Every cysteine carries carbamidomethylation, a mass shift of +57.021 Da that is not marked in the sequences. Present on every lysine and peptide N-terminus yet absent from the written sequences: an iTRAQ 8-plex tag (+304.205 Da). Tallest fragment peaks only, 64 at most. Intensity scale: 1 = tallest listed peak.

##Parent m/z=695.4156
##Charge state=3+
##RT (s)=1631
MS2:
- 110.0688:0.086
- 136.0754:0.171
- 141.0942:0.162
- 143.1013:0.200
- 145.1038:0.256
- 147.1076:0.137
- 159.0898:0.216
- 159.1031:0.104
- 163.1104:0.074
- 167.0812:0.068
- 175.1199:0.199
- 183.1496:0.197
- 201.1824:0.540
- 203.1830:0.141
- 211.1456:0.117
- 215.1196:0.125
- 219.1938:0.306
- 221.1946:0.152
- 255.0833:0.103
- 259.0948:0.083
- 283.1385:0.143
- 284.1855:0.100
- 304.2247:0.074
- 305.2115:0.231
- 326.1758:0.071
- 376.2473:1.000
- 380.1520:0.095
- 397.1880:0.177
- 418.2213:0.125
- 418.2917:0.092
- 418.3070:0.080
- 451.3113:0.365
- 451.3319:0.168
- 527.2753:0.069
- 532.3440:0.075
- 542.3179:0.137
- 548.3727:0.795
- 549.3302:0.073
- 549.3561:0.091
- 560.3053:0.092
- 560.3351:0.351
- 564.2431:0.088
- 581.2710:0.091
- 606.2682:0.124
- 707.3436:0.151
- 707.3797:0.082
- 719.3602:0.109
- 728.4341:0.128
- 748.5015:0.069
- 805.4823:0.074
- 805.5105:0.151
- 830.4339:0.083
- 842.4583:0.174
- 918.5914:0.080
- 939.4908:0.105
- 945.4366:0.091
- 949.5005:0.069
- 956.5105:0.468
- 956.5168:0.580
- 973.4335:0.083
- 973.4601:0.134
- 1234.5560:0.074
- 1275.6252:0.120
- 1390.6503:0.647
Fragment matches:
y1: 451.3113
y2: 548.3727
y4: 748.5015
y5: 805.5105
y6: 918.5914
b1: 376.2473
b3: 560.3351
b5: 728.4341
b6: 842.4583
b7: 956.5105
b3-H2O: 542.3179
b7-NH3: 939.4908
a3: 532.3440
int PAN: 283.1385
int PSPANN: 581.2710
cleaved tag: 305.2115
Best hit: APSPANNPLLGSLPK
Estimated confidence: 99%
PTMs: only the fixed ones
Formula: C80[13C]14H158N24[15N]2O26
Error: -0.1 ppm
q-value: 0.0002
Precursor neutral mass: 2083.225 Da
Stretches of unproven order: P2-S3, P4-A5, P8-L9, S12-L13

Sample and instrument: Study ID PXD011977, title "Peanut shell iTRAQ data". Sample species: Arachis hypogaea. Conditions of this sample: run type: fraction series; material: shell; extract: high-pH reversed-phase peptide fraction; itraq channels: mixed treatment conditions. The protein sample was treated with trypsin for digestion. The experiment used TripleTOF 5600 as its mass spectrometer.